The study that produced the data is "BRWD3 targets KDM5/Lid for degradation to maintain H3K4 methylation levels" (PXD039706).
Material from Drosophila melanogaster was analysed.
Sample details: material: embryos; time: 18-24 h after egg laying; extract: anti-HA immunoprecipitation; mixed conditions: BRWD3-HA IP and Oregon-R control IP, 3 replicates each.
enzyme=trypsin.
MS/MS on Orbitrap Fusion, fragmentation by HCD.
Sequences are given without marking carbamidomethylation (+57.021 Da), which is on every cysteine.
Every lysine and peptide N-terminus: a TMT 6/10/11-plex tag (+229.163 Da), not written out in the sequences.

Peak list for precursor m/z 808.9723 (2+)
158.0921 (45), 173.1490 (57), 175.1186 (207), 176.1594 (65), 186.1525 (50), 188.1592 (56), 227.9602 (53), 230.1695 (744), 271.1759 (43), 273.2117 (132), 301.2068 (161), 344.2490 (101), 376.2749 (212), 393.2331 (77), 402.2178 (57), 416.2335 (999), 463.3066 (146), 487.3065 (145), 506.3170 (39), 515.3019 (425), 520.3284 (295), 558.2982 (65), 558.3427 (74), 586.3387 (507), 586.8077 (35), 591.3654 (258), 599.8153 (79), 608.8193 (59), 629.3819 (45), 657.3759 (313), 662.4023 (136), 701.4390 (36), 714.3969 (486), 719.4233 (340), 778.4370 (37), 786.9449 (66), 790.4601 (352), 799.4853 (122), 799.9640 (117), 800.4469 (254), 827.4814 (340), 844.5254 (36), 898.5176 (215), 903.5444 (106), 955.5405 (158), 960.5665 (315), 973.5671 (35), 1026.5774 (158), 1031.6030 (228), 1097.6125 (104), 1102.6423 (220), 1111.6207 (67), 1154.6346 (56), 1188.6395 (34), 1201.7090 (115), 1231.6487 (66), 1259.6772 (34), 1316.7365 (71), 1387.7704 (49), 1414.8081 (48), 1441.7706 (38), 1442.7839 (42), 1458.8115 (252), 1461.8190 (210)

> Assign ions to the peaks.
376.2749: y1
463.3066: y2
520.3284: y3
591.3654: y4
662.4023: y5
719.4233: y6
790.4601: y7
903.5444: y8
960.5665: y9
1031.6030: y10
1102.6423: y11
1201.7090: y12
1316.7365: y13
301.2068: b1
416.2335: b2
515.3019: b3
586.3387: b4
657.3759: b5
714.3969: b6
827.4814: b7
898.5176: b8
955.5405: b9
1026.5774: b10
1097.6125: b11
1154.6346: b12
273.2117: a1
487.3065: a3
558.3427: a4
629.3819: a5
799.4853: a7
799.9640: precursor-H2O^2
230.1695: tag ion

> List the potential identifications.
ADVAAGLAGAAGSK
How sure: 0.99

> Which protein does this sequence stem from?
Protein 4.1 homolog (cora, Q9V8R9), residues 731 to 744.

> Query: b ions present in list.
b1, b2, b3, b4, b5, b6, b7, b8, b9, b10, b11 and b12.

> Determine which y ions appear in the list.
y1, y2, y3, y4, y5, y6, y7, y8, y9, y10, y11, y12 and y13.